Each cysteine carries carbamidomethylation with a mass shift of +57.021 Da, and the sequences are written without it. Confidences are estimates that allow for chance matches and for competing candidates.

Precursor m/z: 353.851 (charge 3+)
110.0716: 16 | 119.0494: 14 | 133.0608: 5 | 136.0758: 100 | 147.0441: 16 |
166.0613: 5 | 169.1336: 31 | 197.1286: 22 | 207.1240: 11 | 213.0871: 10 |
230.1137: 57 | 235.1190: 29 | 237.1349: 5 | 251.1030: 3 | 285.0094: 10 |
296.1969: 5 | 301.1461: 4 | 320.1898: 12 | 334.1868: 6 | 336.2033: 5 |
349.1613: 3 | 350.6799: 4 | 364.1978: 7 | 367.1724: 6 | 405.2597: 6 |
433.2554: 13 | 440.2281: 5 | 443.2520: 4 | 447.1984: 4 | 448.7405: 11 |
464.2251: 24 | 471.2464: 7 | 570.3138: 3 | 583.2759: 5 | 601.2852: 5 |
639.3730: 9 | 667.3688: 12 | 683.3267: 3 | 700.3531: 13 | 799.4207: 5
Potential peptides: {"YPVVHPHPN": "99%"}
Modified residues: none
Elemental formula: C50H70N14O12
Theoretical neutral mass: 1058.5298 Da
Explained intensity: 82%
Cleavages seen: 8 of 8
From protein: Hyaluronan and proteoglycan link protein 3 (HAPLN3, Q96S86)
Protein positions: 323-331
Observed mass: 1058.531 Da
Residues the ladder does not order: none
Ion assignments:
133.0608: y1 +N
230.1137: y2 +P
367.1724: y3 +H
464.2251: y4 +P
601.2852: y5 +H
301.1461: y5^2
700.3531: y6 +V
350.6799: y6^2
799.4207: y7 +V
448.7405: y8^2 +P
213.0871: y2-NH3
349.1613: y3-H2O
447.1984: y4-NH3
683.3267: y6-NH3
440.2281: y8-NH3^2
169.1336: int PV-CO
197.1286: int PV
207.1240: int HP-CO
235.1190: int HP
237.1349: int VH
296.1969: int PVV
334.1868: int VHP
336.2033: int VVH
433.2554: int PVVH
471.2464: int VHPH
667.3688: int PVVHPH
110.0716: immonium H
136.0758: immonium Y

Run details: Origin (species): Homo sapiens. The fragments were produced by HCD.